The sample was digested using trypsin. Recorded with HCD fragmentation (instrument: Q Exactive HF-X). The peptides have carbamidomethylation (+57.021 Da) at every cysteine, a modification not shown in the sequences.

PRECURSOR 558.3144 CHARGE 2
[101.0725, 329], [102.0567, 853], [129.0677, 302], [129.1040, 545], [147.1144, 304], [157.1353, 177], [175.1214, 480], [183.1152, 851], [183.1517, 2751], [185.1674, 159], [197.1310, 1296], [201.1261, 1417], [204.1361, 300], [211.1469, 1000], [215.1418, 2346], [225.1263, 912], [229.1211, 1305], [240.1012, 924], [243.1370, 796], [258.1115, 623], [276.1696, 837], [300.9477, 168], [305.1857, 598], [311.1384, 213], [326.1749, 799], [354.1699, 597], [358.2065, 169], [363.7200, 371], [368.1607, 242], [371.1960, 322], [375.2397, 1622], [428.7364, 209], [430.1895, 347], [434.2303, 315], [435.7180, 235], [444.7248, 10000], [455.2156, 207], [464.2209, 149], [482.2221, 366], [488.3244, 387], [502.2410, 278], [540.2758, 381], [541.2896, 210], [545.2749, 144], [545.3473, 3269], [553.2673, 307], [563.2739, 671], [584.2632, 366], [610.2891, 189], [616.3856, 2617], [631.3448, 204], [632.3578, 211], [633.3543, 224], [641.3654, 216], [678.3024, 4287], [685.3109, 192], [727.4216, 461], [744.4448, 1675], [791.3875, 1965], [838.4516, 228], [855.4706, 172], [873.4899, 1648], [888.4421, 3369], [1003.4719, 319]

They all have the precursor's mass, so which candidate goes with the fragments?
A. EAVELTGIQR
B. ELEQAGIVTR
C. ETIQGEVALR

B = ELEQAGIVTR. Looking at matched b and y ions, we get 1 for A, 9 for B and 1 for C.

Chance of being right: 99%
Annotation: immonium Q 101.0725 | a1 102.0567 | y1 175.1214 | a2 215.1418 | b2-H2O 225.1263 | b2 243.1370 | y2 276.1696 | b3-H2O 354.1699 | y7-H2O^2 363.7200 | int(LEQ) 371.1960 | y3 375.2397 | y8-NH3^2 428.7364 | y4 488.3244 | y5 545.3473 | b5-H2O 553.2673 | b6-H2O 610.2891 | y6 616.3856 | y7-NH3 727.4216 | y7 744.4448 | y8-H2O 855.4706 | y8 873.4899
Apparently also in the isolation window: LDPIDEETGK (2+, m/z 558.78): y1 147.1144 | y2 204.1361 | b2 229.1211 | y3 305.1857 | b3 326.1749 | y4 434.2303 | y5 563.2739 | y6 678.3024 | y7 791.3875 | y8 888.4421 | y9 1003.4719